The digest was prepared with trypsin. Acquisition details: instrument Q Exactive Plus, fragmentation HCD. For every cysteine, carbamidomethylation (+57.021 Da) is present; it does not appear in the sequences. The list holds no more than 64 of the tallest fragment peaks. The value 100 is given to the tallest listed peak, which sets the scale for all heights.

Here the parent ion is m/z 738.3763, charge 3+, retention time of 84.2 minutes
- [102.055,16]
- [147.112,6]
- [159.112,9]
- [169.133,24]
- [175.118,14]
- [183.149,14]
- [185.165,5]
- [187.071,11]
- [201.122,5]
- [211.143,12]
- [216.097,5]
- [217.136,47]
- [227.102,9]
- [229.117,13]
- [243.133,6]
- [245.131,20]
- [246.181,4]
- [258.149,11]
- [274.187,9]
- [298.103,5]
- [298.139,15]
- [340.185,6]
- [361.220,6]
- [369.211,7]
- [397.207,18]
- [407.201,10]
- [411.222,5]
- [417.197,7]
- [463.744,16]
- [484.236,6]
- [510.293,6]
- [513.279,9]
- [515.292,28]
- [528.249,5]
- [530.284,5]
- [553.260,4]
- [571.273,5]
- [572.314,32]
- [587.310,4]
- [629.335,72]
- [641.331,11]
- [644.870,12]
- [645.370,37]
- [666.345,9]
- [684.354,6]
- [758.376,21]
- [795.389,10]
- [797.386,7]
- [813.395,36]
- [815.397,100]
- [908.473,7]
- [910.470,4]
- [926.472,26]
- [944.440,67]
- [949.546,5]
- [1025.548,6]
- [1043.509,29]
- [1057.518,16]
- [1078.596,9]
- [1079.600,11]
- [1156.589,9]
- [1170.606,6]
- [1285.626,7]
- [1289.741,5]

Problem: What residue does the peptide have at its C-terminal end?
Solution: Arginine, i.e. R.

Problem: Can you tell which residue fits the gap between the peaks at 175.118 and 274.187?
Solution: Measured gap 99.069 versus residue mass 99.068: a match to valine (V).

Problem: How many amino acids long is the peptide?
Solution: Peptide length = 22 residues.

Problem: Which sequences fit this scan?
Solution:
  IMPEAVSSIEIVEGEGGPGSVR	99%

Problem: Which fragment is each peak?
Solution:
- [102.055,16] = imm E
- [147.112,6] = n/a
- [159.112,9] = n/a
- [169.133,24] = n/a
- [175.118,14] = y1
- [183.149,14] = n/a
- [185.165,5] = n/a
- [187.071,11] = internal EG
- [201.122,5] = internal SI
- [211.143,12] = n/a
- [216.097,5] = n/a
- [217.136,47] = a2
- [227.102,9] = internal PE
- [229.117,13] = internal VE
- [243.133,6] = internal IE
- [245.131,20] = b2
- [246.181,4] = n/a
- [258.149,11] = y5^2+
- [274.187,9] = y2
- [298.103,5] = n/a
- [298.139,15] = internal PEA
- [340.185,6] = n/a
- [361.220,6] = y3
- [369.211,7] = n/a
- [397.207,18] = internal PEAV
- [407.201,10] = n/a
- [411.222,5] = n/a
- [417.197,7] = internal SSIE
- [463.744,16] = n/a
- [484.236,6] = internal PEAVS
- [510.293,6] = n/a
- [513.279,9] = n/a
- [515.292,28] = y5
- [528.249,5] = n/a
- [530.284,5] = n/a
- [553.260,4] = n/a
- [571.273,5] = internal PEAVSS
- [572.314,32] = y6
- [587.310,4] = n/a
- [629.335,72] = y7
- [641.331,11] = b6
- [644.870,12] = n/a
- [645.370,37] = n/a
- [666.345,9] = n/a
- [684.354,6] = n/a
- [758.376,21] = y8
- [795.389,10] = n/a
- [797.386,7] = b8-18
- [813.395,36] = n/a
- [815.397,100] = b8
- [908.473,7] = n/a
- [910.470,4] = b9-18
- [926.472,26] = n/a
- [944.440,67] = y10
- [949.546,5] = n/a
- [1025.548,6] = n/a
- [1043.509,29] = y11
- [1057.518,16] = b10
- [1078.596,9] = n/a
- [1079.600,11] = n/a
- [1156.589,9] = y12
- [1170.606,6] = b11
- [1285.626,7] = y13
- [1289.741,5] = n/a